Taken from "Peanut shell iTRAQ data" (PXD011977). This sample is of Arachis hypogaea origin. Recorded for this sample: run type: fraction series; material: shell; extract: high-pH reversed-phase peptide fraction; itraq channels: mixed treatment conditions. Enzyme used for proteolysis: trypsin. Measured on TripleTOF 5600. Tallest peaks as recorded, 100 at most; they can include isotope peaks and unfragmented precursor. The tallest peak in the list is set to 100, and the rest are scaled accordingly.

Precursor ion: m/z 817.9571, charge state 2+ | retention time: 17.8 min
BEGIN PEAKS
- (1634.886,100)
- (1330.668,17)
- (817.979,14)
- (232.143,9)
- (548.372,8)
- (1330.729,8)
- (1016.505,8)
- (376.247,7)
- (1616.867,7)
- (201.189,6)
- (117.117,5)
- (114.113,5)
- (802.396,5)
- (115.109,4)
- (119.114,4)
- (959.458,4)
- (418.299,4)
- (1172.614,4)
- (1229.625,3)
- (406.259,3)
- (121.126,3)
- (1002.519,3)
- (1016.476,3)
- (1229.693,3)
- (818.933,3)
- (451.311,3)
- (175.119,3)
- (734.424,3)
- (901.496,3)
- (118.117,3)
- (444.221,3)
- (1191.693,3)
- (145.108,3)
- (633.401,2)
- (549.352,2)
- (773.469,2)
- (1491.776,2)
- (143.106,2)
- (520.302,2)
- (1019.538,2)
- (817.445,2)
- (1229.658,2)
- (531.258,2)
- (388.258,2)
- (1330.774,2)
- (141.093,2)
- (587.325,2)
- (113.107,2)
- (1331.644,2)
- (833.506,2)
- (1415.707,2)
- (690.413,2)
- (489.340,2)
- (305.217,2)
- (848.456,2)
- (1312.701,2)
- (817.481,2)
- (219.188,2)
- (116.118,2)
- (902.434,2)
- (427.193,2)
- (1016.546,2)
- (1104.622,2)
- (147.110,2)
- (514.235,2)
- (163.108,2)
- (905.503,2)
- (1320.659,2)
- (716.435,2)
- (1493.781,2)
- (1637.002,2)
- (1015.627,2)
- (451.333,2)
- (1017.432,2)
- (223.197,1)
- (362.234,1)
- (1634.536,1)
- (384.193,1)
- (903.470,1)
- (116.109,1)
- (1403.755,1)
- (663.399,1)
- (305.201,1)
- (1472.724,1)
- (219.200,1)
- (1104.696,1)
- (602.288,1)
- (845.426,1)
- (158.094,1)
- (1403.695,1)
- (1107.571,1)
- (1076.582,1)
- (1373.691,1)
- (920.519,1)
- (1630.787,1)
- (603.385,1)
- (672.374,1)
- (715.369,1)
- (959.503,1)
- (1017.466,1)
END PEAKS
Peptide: [iTRAQ8plex]-TGGLTVSLASPDGR
Estimated confidence: 0.99
PTMs: an iTRAQ 8-plex tag on the N-terminus
Elemental formula: C62[13C]7H119N20[15N]O24
Theoretical neutral mass: 1633.8942 Da
Mass error: +3.3 ppm
Explained intensity: 22%
Bond coverage: 12 of 13
Order not fixed by the main ion series: P11-D12
Peak labels: 113.107 (tag reporter), 114.113 (tag reporter), 115.109 (tag reporter), 116.109 (tag reporter), 116.118 (tag reporter), 117.117 (tag reporter), 118.117 (tag reporter), 119.114 (tag reporter), 158.094 (y1-NH3), 175.119 (y1), 232.143 (y2), 406.259 (b1), 427.193 (y4-NH3), 444.221 (y4), 514.235 (y5-NH3), 520.302 (b3), 531.258 (y5), 602.288 (y6), 715.369 (y7), 716.435 (b5-H2O), 734.424 (b5), 802.396 (y8), 833.506 (b6), 920.519 (b7), 1002.519 (y10), 1015.627 (b8-H2O), 1172.614 (y12), 1191.693 (b10), 1229.658 (y13), 1403.755 (b12)